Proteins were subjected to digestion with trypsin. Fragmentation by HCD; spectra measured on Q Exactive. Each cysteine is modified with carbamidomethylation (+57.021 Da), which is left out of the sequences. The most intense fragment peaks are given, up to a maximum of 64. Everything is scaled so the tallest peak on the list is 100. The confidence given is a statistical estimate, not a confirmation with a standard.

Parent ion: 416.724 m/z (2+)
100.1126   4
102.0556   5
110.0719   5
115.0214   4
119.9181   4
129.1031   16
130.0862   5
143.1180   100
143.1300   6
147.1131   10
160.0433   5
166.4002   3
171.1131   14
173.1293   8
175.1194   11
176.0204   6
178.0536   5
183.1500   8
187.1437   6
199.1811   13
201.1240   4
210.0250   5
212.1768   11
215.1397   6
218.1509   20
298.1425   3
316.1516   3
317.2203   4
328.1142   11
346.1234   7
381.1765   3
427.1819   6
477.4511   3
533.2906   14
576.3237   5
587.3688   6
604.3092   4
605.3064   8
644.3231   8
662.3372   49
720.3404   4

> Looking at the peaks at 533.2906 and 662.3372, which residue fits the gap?
For a gap of 129.0466, the match is glutamate (E), with residue mass 129.0426.

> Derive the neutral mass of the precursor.
Neutral mass = 2 × (m/z − 1.00728) = 831.433 Da.

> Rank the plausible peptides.
GLEDTVAK [95%]

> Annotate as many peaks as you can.
Imm-E	102.06
y1-H2O	129.10
y1-NH3	130.09
a2	143.12
y1	147.11
b2	171.11
y2-NH3	201.12
y2	218.15
int DTV-H2O	298.14
int DTV	316.15
y3	317.22
int EDT-H2O	328.11
int EDT	346.12
y5	533.29
y6-H2O	644.32
y6	662.34

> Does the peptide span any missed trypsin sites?
None present.